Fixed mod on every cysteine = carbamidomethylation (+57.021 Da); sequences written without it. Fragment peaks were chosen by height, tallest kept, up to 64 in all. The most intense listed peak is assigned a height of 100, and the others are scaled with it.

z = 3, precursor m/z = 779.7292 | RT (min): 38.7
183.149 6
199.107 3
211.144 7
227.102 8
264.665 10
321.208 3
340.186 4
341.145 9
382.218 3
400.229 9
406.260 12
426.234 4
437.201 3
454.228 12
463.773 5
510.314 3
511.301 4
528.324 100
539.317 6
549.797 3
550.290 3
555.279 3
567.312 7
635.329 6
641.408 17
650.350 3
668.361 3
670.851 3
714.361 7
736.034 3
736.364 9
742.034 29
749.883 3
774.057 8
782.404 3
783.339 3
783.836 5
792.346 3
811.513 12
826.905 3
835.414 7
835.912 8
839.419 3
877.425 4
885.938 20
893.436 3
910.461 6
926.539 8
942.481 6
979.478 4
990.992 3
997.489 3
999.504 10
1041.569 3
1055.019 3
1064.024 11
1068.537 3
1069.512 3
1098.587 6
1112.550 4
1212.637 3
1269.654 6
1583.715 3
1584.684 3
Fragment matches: 528.324 (y4), 264.665 (y4 2+), 641.408 (y5 +I), 321.208 (y5 2+), 811.513 (y7 +GL), 406.260 (y7 2+), 926.539 (y8 +D), 463.773 (y8 2+), 1041.569 (y9 +D), 1098.587 (y10 +G), 549.797 (y10 2+), 1212.637 (y11 +N), 1269.654 (y12 +G), 635.329 (y12 2+), 670.851 (y13 2+ +A), 714.361 (y14 2+ +S), 749.883 (y15 2+ +A), 835.414 (y17 2+ +NG), 885.938 (y18 2+ +T), 942.481 (y19 2+ +L), 999.504 (y20 2+ +N), 1064.024 (y21 2+ +E), 1112.550 (y22 2+ +P), 742.034 (y22 3+), 211.144 (b2 +LP), 340.186 (b3 +E), 454.228 (b4 +N), 567.312 (b5 +L), 668.361 (b6 +T), 782.404 (b7 +N), 839.419 (b8 +G), 910.461 (b9 +A), 997.489 (b10 +S), 1068.537 (b11 +A), 510.314 (y4-H2O), 511.301 (y4-NH3), 826.905 (y17-NH3 2+), 877.425 (y18-NH3 2+), 990.992 (y20-NH3 2+), 1055.019 (y21-H2O 2+), 437.201 (b4-NH3), 550.290 (b5-NH3), 650.350 (b6-H2O), 893.436 (b9-NH3), 979.478 (b10-H2O), 183.149 (a2), 426.234 (a4), 539.317 (a5), 774.057 (precursor-NH3 3+), 199.107 (int(PE-CO)), 227.102 (int(PE)), 341.145 (int(PEN)), 382.218 (int(PQR)), 555.279 (int(PENLT)), 835.912 (y17 2+ 13C)
Call: LPENLTNGASAGNGDDGLIPQRK - 0.99
PTMs: none; Molecular formula: C97H161N31O36; Calculated mass: 2336.1721 Da; Bonds covered: 18 of 22; Residues whose order the peaks leave open: G17-L18, P20-K23

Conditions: The sample was sourced from Homo sapiens. Peptides were fragmented with HCD.